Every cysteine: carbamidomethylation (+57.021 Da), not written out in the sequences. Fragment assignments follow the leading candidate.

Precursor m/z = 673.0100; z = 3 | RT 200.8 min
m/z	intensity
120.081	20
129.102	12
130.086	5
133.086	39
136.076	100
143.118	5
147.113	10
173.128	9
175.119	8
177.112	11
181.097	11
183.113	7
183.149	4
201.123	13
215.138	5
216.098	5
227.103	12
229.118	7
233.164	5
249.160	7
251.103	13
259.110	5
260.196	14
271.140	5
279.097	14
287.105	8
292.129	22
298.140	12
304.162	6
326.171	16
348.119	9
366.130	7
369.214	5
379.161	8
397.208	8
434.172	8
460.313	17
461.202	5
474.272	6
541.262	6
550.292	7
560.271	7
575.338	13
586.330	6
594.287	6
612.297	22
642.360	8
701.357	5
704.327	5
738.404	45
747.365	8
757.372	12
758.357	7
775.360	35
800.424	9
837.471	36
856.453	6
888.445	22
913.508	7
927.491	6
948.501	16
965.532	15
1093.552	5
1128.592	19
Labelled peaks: 147.113 (y1 +K) | 260.196 (y2 +L) | 460.313 (y4 +SI) | 575.338 (y5 +D) | 738.404 (y6 +Y) | 837.471 (y7 +V) | 965.532 (y8 +Q) | 1128.592 (y9 +Y) | 298.140 (b3 +APE) | 397.208 (b4 +V) | 612.297 (b6 +SQ) | 775.360 (b7 +Y) | 888.445 (b8 +I) | 129.102 (y1-H2O) | 130.086 (y1-NH3) | 948.501 (y8-NH3) | 594.287 (b6-H2O) | 369.214 (a4) | 747.365 (a7) | 173.128 (int(SI-CO)) | 183.113 (int(SI-H2O)) | 201.123 (int(SI)) | 216.098 (int(SQ)) | 227.103 (int(PE)) | 229.118 (int(EV)) | 251.103 (int(YD-CO)) | 279.097 (int(YD)) | 292.129 (int(QY)) | 326.171 (int(PEV)) | 348.119 (int(YDS-H2O)) | 366.130 (int(YDS)) | 379.161 (int(SQY)) | 541.262 (int(PEVSQ)) | 704.327 (int(PEVSQY)) | 136.076 (imm(Y))
Top hit: APEVSQYIYQVYDSILK via the M+1 peak
Match probability: 90%
Alternatives: none
Formula: C94H142N20O29 | Calculated mass: 2015.0252 Da | Explained intensity: 70% | Neutral mass: 2016.008 Da (M+1 peak)

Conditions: Sample from Homo sapiens. Conditions of this sample: run type: fraction series; strain: HEK293; material: cells; dose: 250 µg peptide; fraction: 01. Enzyme used for proteolysis: trypsin. Fragmented by HCD.